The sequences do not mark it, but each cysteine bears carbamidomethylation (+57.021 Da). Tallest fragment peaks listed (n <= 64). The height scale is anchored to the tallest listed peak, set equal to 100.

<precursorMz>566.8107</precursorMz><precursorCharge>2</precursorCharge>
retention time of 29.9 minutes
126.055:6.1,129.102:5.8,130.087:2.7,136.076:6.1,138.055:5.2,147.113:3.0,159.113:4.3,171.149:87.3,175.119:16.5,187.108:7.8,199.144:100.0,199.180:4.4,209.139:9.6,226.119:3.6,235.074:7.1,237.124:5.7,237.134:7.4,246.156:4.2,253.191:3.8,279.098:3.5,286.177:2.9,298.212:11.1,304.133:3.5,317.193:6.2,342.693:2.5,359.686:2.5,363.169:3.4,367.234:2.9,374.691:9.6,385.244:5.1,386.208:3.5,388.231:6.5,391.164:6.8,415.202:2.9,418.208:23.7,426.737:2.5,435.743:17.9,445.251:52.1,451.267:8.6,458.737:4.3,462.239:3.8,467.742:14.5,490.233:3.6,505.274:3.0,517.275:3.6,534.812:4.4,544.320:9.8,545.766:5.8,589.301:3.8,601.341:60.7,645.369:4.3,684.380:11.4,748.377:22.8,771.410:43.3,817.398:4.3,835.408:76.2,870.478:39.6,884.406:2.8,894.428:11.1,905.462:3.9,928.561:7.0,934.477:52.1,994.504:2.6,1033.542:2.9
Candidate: VVVSM(+15.99)GVGAAAR [very high]
Elemental formula: C47H85N15O15S; Precursor error: -0.2 ppm; Explained intensity: 84%; Bond coverage: 11 of 11; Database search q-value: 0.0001; Observed mass: 1131.607 Da; Stretches of unproven order: none
Peak labels:
| m/z | ion |
|---|---|
| 175.119 | y1+ |
| 246.156 | y2+ |
| 317.193 | y3+ |
| 388.231 | y4+ |
| 445.251 | y5+ |
| 544.320 | y6+ |
| 601.341 | y7+ |
| 748.377 | y8+ |
| 374.691 | y8++ |
| 835.408 | y9+ |
| 418.208 | y9++ |
| 934.477 | y10+ |
| 467.742 | y10++ |
| 1033.542 | y11+ |
| 517.275 | y11++ |
| 199.144 | b2+ |
| 298.212 | b3+ |
| 385.244 | b4+ |
| 589.301 | b6+ |
| 684.380 | y8-CH4SO+ |
| 342.693 | y8-CH4SO++ |
| 771.410 | y9-CH4SO+ |
| 817.398 | y9-H2O+ |
| 386.208 | y9-CH4SO++ |
| 870.478 | y10-CH4SO+ |
| 435.743 | y10-CH4SO++ |
| 458.737 | y10-H2O++ |
| 367.234 | b4-H2O+ |
| 171.149 | a2+ |
| 534.812 | p-CH4SO++ |
| 159.113 | int(VS-CO) |
| 187.108 | int(VS) |
| 235.074 | int(SM(+15.99)) |
| 286.177 | int(VVS) |
| 304.133 | int(M(+15.99)GV) |
| 391.164 | int(VSM(+15.99)G) |

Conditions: Conditions of this sample: organism: human gut microbiota; material: fecal microbes (stool). Enzyme: trypsin. Measured on Orbitrap Fusion (HCD).